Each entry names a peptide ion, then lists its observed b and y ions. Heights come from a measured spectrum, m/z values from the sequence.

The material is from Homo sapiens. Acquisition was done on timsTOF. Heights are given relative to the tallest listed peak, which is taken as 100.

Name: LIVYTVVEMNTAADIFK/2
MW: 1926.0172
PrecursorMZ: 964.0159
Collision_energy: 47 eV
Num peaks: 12
326.244 100 b3
522.292 81 y4
590.355 65 b5
593.329 83 y5
664.366 11 y6
765.414 64 y7
788.492 70 b7
879.457 52 y8
1010.498 66 y9
1139.540 58 y10
1238.609 60 y11
1337.677 45 y12

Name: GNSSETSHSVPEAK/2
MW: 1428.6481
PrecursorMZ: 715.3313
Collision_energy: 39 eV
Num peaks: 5
444.245 100 y4
543.314 60 y5
576.226 81 b6
630.346 86 y6
986.417 99 b10

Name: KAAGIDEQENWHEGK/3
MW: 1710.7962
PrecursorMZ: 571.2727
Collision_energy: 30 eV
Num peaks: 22
200.139 69 b2
333.177 66 y3
385.683 21 y6^2
441.282 31 b5
470.236 39 y4
471.730 51 b9^2
556.309 100 b6
656.315 52 y5
685.352 23 b7
690.321 55 b12^2
692.810 38 y11^2
721.321 52 y12^2
756.839 44 y13^2
770.358 25 y6
783.353 45 b14^2
792.358 43 y14^2
813.410 56 b8
899.401 80 y7
942.453 32 b9
1027.459 18 y8
1056.496 34 b10
1271.529 13 y10

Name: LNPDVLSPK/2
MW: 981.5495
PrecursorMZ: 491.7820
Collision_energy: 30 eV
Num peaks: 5
228.134 45 b2
244.166 20 y2
539.282 27 b5
658.377 42 y6
755.430 100 y7